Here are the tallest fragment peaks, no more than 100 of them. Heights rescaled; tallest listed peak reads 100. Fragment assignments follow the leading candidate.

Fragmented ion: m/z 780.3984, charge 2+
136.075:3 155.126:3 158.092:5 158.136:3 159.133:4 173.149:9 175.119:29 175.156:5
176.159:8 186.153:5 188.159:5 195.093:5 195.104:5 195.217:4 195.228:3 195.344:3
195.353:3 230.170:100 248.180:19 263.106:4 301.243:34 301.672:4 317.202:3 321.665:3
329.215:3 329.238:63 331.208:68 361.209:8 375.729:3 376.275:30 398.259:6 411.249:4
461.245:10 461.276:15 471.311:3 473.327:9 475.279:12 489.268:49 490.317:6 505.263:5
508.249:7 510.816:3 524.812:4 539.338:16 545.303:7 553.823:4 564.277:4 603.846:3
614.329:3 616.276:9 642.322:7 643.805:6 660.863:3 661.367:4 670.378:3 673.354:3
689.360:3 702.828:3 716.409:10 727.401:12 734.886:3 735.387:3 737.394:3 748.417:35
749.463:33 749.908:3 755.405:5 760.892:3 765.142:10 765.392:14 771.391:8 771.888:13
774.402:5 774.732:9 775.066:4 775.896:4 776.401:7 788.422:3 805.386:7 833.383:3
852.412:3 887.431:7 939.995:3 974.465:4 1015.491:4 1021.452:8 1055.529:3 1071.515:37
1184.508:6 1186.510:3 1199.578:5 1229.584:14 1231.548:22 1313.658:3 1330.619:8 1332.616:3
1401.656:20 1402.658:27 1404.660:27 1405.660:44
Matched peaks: y1 +K(tmt) at 376.275, y2 +Y at 539.338, y3 +M at 670.378, y4 +G at 727.401, y5 +C(cam) at 887.431, y6 +S at 974.465, y7 +P at 1071.515, y8 +C(cam) at 1231.548, y8++ at 616.276, b1 +(tmt)-V at 329.238, b2 +C(cam) at 489.268, b4 +PS at 673.354, b5 +C(cam) at 833.383, b7 +GM at 1021.452, b8 +Y at 1184.508, a1 at 301.243, a2 at 461.276, a5 at 805.386, p-H2O++ at 771.391, Imm-Y at 136.075, intact tag at 230.170, p-H2O++ isotope at 771.888
Interpretation: (tmt)-VC(cam)PSC(cam)GMYK(tmt), probability 90%
Mods: a TMT 6/10/11-plex tag on the N-terminus, carbamidomethylation on C2, carbamidomethylation on C5 and a TMT 6/10/11-plex tag on K9 | Theoretical neutral mass: 1558.7712 Da | Precursor error: +7.1 ppm | Share of listed intensity explained: 41% | Bond coverage: 8 of 8 | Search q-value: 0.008 | Source protein: Large ribosomal subunit protein bL32 (rpmF, A0A6P1ZDM5) | Protein's organism: Oceanidesulfovibrio marinus | Observed mass: 1558.782 Da | Stretches of unproven order: none

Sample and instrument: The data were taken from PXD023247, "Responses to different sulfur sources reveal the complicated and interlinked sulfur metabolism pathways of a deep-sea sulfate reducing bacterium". The sample comes from Oceanidesulfovibrio marinus. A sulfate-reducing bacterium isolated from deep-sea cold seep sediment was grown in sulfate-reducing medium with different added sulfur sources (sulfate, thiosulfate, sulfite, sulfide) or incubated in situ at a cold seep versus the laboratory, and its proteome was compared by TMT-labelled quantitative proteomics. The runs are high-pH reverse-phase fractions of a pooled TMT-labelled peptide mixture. Recorded for this sample: run type: fraction series; strain: CS1; material: cells. The protease used was trypsin. Which instrument and fragmentation? Q Exactive Plus and HCD.